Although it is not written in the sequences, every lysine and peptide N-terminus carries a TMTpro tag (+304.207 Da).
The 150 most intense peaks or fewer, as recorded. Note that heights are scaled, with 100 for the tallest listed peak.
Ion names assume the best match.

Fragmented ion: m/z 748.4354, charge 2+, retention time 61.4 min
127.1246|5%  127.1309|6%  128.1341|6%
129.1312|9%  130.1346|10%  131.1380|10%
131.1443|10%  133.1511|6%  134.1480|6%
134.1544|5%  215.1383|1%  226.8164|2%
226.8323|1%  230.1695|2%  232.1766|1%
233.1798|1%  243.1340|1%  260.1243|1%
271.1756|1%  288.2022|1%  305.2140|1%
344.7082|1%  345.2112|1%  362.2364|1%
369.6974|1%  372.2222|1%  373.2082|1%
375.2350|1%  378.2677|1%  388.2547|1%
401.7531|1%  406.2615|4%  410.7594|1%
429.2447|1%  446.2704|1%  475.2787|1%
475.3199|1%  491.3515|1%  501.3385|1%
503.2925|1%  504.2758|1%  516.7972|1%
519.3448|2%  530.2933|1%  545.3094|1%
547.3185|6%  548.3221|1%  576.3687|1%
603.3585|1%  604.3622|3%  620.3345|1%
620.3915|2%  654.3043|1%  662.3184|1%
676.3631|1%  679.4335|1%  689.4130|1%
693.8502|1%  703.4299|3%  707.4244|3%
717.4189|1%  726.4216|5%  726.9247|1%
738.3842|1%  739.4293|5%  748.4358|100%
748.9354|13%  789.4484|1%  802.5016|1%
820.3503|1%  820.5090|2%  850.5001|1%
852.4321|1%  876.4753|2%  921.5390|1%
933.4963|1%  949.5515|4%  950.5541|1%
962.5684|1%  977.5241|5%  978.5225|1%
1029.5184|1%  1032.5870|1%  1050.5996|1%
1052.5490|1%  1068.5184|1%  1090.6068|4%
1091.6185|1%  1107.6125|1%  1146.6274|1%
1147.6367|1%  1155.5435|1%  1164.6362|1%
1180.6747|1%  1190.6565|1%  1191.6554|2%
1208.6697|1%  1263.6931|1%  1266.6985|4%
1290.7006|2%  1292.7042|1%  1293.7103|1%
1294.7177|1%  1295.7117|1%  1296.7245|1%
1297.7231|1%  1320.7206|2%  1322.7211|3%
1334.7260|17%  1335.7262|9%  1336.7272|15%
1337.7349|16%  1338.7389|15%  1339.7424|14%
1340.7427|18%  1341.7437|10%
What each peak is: 288.2022 is y2+ +IR | 446.2704 is y4+ +GT | 547.3185 is y5+ +T | 676.3631 is y6+ +E | 789.4484 is y7+ +L | 876.4753 is y8+ +S | 977.5241 is y9+ +T | 1090.6068 is y10+ +I | 406.2615 is b1+ +T | 519.3448 is b2+ +I | 620.3915 is b3+ +T | 707.4244 is b4+ +S | 820.5090 is b5+ +L | 949.5515 is b6+ +E | 1050.5996 is b7+ +T | 1107.6125 is b8+ +G | 1208.6697 is b9+ +T | 271.1756 is y2-NH3+ | 372.2222 is y3-NH3+ | 429.2447 is y4-NH3+ | 530.2933 is y5-NH3+ | 501.3385 is b2-H2O+ | 689.4130 is b4-H2O+ | 802.5016 is b5-H2O+ | 1032.5870 is b7-H2O+ | 1190.6565 is b9-H2O+ | 378.2677 is a1+ | 491.3515 is a2+ | 679.4335 is a4+ | 1180.6747 is a9+ | 739.4293 is precursor-H2O++ | 748.4358 is precursor++ | 260.1243 is TGT internal | 373.2082 is TGTI internal | 305.2140 is intact tag | 127.1246 is reporter | 127.1309 is reporter | 128.1341 is reporter | 129.1312 is reporter | 130.1346 is reporter | 131.1380 is reporter | 131.1443 is reporter | 133.1511 is reporter | 134.1480 is reporter | 134.1544 is reporter | 548.3221 is y5+ 13C | 748.9354 is precursor++ 13C | 950.5541 is b6+ 13C | 978.5225 is y9+ 13C | 1091.6185 is y10+ 13C
Leading candidate: TITSLETGTIR, probability 0.99
Molecular formula: C58[13C]7H115N15[15N]2O22; Calculated monoisotopic mass: 1494.8578 Da; Mass error: -1.0 ppm; Bonds covered: 9 of 10; Source protein: 4-hydroxy-tetrahydrodipicolinate synthase (dapA, Q6MRM9); Taxon: Bdellovibrio bacteriovorus; Measured neutral mass: 1494.856 Da; Residues the ladder does not order: I10-R11

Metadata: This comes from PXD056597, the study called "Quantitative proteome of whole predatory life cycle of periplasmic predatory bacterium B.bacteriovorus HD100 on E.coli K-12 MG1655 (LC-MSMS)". The specimen is from Bdellovibrio bacteriovorus HD100. Experimental condition: strain: HD100 and K-12 MG1655; material: cell pellet; genotype: wild type; medium: Ca/HEPES buffer. Protease used: trypsin. The peptides were measured on Orbitrap Fusion Lumos.